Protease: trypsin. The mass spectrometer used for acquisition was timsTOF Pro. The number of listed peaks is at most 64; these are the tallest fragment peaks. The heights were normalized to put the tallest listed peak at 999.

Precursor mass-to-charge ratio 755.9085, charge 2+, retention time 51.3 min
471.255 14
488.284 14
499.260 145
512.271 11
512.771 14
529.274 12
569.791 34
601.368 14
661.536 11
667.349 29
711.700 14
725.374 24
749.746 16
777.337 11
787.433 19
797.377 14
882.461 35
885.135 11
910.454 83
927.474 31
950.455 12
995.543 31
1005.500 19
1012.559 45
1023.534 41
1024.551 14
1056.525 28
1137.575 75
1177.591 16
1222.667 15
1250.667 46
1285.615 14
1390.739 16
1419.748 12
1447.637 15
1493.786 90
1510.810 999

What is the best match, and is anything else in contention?
IRNDPAGWLNINK
Estimated confidence: 99%
Other possibilities: none in contention

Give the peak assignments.
y4 488.284, y5 601.368, y6 787.433, y9 1012.559, b4 499.260, b6 667.349, b8 910.454, b9 1023.534, b9^2 512.271, b10 1137.575, b11 1250.667, y4-17 471.255, y9-17 995.543, a8 882.461, a11 1222.667, precursor 1510.810, b9^2 M+1 512.771